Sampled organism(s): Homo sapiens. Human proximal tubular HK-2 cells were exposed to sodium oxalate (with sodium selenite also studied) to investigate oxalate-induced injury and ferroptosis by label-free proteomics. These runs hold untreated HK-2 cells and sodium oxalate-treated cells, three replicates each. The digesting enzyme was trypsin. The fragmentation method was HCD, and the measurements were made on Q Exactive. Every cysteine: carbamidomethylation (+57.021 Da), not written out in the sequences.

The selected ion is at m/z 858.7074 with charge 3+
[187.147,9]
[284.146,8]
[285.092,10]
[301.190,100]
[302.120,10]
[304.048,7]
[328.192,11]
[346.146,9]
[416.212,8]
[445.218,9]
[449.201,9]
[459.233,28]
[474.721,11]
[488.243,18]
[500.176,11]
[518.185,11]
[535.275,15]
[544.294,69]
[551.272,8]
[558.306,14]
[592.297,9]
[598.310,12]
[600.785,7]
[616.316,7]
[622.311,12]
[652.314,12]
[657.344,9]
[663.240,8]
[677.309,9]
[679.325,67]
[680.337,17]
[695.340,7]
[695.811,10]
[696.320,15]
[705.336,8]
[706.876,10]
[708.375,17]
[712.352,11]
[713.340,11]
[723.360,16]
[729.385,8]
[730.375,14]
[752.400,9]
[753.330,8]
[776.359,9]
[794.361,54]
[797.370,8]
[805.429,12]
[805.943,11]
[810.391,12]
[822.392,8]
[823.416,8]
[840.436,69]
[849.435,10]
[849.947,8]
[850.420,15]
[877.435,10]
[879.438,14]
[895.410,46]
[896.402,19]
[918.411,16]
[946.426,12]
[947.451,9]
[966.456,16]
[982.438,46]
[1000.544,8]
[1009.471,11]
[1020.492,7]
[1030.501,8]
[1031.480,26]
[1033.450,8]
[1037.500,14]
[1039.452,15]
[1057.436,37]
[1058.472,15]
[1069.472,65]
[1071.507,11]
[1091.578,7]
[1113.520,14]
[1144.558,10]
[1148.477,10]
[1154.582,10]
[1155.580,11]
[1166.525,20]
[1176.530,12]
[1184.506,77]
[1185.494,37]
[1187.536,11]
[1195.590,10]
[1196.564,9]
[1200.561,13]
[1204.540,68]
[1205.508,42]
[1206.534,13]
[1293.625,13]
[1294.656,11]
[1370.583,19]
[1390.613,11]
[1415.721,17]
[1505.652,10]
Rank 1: N(deam)GAGLHTASSCFWDSSTDGSCTVR 0.85 or other 0.15
Modifications: deamidation on N1 | Molecular formula: C104H156N32O41S2 | Calculated mass: 2573.0547 Da | Error: +17.7 ppm | Cleavages seen: 15 of 23 | Protein: Dynein light chain Tctex-type 1 (DYNLT1, P63172) | Location: 73-96 | Precursor neutral mass: 2573.100 Da
Ions assigned:
m/z 449.201: b10++
m/z 535.275: y4+
m/z 551.272: b6+
m/z 622.311: y5+
m/z 652.314: b7+
m/z 679.325: y6+
m/z 695.811: b13++
m/z 705.336: b8-H2O+
m/z 723.360: b8+
m/z 753.330: b14++
m/z 776.359: y7-H2O+
m/z 794.361: y7+
m/z 810.391: b9+
m/z 895.410: y8+
m/z 982.438: y9+
m/z 1039.452: b11-H2O+
m/z 1057.436: b11+
m/z 1069.472: y10+
m/z 1176.530: a12+
m/z 1184.506: y11+
m/z 1204.540: b12+
m/z 1370.583: y12+
m/z 1390.613: b13+
m/z 1505.652: b14+